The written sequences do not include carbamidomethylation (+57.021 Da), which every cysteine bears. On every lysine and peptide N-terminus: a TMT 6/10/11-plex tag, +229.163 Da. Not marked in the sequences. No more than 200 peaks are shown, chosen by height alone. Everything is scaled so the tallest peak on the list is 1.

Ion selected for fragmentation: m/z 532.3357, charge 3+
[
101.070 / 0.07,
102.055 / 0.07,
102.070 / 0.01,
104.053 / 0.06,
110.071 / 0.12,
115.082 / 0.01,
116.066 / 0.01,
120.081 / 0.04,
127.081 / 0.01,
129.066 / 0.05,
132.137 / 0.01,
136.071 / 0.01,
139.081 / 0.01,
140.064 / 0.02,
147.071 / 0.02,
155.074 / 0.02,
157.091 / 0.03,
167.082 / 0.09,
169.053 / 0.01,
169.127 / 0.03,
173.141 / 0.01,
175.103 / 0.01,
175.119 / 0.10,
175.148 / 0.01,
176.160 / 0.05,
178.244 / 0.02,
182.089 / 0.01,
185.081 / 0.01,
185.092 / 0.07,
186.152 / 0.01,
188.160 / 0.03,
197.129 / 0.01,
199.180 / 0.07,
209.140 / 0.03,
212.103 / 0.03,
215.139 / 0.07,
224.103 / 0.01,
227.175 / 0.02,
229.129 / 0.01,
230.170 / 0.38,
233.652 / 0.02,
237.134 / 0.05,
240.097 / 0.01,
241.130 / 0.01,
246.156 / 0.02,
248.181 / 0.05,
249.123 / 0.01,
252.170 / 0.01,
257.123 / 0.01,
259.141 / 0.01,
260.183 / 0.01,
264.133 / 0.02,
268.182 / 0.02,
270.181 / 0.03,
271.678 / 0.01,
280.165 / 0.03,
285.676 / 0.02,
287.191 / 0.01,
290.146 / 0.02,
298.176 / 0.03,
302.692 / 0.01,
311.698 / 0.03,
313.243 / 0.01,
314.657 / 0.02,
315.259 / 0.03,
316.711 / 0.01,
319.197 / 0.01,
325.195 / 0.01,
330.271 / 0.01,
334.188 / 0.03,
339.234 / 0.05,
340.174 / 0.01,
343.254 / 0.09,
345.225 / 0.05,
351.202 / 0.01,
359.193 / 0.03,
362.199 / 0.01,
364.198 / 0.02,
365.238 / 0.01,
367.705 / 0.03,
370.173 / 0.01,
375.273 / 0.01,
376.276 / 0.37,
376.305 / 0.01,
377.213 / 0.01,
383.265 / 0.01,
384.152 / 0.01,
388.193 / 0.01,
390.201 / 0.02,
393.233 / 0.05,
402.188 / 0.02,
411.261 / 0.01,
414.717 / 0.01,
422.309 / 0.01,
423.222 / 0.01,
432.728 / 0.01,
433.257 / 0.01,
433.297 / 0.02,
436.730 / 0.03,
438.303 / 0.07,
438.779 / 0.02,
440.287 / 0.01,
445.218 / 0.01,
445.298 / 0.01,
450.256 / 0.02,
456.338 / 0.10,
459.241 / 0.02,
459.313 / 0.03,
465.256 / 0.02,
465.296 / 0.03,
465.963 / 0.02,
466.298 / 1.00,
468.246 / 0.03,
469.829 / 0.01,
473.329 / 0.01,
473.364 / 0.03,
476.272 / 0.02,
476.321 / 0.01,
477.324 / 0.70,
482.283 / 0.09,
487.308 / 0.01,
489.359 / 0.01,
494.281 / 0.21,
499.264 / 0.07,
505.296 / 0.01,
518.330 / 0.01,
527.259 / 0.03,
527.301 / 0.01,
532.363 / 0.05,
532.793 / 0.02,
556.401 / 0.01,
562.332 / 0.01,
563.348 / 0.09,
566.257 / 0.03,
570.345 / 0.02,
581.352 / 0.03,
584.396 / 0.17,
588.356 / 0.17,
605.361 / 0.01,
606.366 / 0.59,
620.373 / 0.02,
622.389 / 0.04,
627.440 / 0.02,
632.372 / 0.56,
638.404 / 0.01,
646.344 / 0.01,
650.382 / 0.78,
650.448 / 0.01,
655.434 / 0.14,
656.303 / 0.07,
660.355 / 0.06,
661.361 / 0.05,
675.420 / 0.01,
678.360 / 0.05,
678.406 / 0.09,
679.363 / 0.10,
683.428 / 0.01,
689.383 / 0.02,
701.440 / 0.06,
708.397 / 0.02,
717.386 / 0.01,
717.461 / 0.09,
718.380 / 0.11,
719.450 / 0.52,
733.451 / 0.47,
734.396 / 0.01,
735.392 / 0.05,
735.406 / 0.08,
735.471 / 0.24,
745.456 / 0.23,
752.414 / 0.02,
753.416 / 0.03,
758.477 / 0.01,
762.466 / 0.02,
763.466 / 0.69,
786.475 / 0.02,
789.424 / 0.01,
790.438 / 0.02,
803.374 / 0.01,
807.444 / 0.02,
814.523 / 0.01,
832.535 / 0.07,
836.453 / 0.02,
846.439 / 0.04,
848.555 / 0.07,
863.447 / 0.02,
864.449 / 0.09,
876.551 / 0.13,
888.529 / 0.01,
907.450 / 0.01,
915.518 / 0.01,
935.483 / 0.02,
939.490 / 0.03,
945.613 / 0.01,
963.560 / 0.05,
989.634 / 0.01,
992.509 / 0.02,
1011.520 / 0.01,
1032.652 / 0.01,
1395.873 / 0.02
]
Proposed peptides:
1. HVPSLILETK (confidence 0.99)
Elemental formula: C68[13C]8H129N15[15N]2O19
Calculated mass: 1593.9860 Da
Precursor mass error: -0.4 ppm
Backbone bonds with an ion: 8 of 9
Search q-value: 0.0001
Organism: Homo sapiens
Assigned peaks: 376.28 y1 | 477.32 y2 | 606.37 y3 | 719.45 y4 | 832.54 y5 | 945.61 y6 | 1032.65 y7 | 466.30 b2 | 233.65 b2^2 | 563.35 b3 | 650.38 b4 | 763.47 b5 | 876.55 b6 | 438.78 b6^2 | 989.63 b7 | 459.31 y2-H2O | 588.36 y3-H2O | 701.44 y4-H2O | 814.52 y5-H2O | 632.37 b4-H2O | 745.46 b5-H2O | 339.23 a1 | 438.30 a2 | 622.39 a4 | 735.47 a5 | 848.56 a6 | 167.08 int PS-H2O | 185.09 int PS | 197.13 int VP | 199.18 int LI-CO | 227.18 int LI | 280.17 int PSL-H2O | 298.18 int PSL | 411.26 int PSLI | 102.06 immonium E | 110.07 immonium H | 230.17 whole tag

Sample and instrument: Sampled organism(s): Homo sapiens. Sample conditions: material: secretome (cell culture supernatant). Peptides were produced with trypsin as the protease. The measurements were made on Q Exactive.